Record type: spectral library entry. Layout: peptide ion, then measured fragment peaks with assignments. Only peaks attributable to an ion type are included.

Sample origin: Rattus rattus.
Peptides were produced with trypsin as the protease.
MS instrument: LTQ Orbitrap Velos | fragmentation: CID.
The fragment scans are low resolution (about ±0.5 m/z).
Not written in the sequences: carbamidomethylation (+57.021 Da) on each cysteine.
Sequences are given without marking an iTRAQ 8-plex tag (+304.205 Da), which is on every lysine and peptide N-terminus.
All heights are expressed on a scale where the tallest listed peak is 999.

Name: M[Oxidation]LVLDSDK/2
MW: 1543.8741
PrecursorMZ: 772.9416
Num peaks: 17
451.39 999 y1
452.31 304 b1
537.32 107 a2
565.38 210 b2
566.38 108 y2
653.44 820 y3
654.48 166 y3 13C
664.55 354 b3
777.61 107 b4
881.60 542 y5
882.64 121 y5 13C
892.61 651 b5
893.60 185 b5 13C
980.66 261 y6
1093.69 438 y7
1094.65 674 b7
1095.60 264 b7 13C
Assignment confidence: 99%